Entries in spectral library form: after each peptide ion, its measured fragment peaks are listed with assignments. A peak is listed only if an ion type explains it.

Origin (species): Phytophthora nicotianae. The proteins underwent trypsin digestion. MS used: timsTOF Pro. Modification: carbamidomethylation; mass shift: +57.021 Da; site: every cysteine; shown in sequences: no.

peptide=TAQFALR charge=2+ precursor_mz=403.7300
moz 288.205; intensity 3; assignment y2+
moz 301.153; intensity 1; assignment b3+
moz 342.217; intensity 1; assignment y3-NH3+
moz 359.244; intensity 13; assignment y3+
moz 489.287; intensity 2; assignment y4-NH3+
moz 506.314; intensity 61; assignment y4+
moz 617.345; intensity 27; assignment y5-NH3+
moz 634.372; intensity 100; assignment y5+
moz 688.381; intensity 6; assignment y6-NH3+
moz 705.408; intensity 25; assignment y6+
Probability correct: 0.99

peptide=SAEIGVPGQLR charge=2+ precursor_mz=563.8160
moz 270.111; intensity 4; assignment b3-H2O+
moz 288.121; intensity 5; assignment b3+
moz 557.295; intensity 7; assignment b6+
moz 570.338; intensity 93; assignment y5+
moz 726.428; intensity 100; assignment y7+
moz 839.514; intensity 31; assignment y8+
moz 968.557; intensity 13; assignment y9+
Probability correct: 0.99

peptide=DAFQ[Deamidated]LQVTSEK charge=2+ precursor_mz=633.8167
moz 363.191; intensity 12; assignment y3+
moz 463.179; intensity 10; assignment b4+
moz 464.237; intensity 30; assignment y4+
moz 563.313; intensity 11; assignment y5+
moz 691.370; intensity 31; assignment y6+
moz 803.386; intensity 9; assignment b7+
moz 804.448; intensity 100; assignment y7+
moz 915.471; intensity 9; assignment y8-H2O+
moz 933.489; intensity 68; assignment y8+
moz 1080.557; intensity 62; assignment y9+
Probability correct: 0.99